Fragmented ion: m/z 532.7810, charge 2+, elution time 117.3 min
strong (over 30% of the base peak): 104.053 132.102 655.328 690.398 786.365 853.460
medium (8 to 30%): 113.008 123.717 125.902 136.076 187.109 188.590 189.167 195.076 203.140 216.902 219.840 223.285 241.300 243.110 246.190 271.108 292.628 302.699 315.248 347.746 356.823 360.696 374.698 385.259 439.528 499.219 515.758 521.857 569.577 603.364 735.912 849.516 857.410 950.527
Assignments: immonium M (104.053), y1 (132.102), immonium Y (136.076), b2-NH3 (195.076), y2 (203.140), y5 (603.364), y6 (690.398), y7 (853.460), y8 (950.527)
Likeliest peptide: NPYSRLMAL, secure
PTMs: none | Theoretical neutral mass: 1063.5485 Da | Error: -0.9 ppm | Explained intensity: 44% | Bonds covered: 6 of 8 | Protein: Ubiquitin-like modifier-activating enzyme 5 (UBA5, Q9GZZ9) | Taxon: Homo sapiens | Stretches of unproven order: R5-M7

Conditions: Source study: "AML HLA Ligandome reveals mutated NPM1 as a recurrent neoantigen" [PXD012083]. Organism: Homo sapiens. Sample conditions: material: peripheral blood mononuclear cells; clinical group: acute myeloid leukemia; extract: HLA-bound peptides (immunoprecipitation). The samples were not digested with a protease. Fragmentation mode: HCD.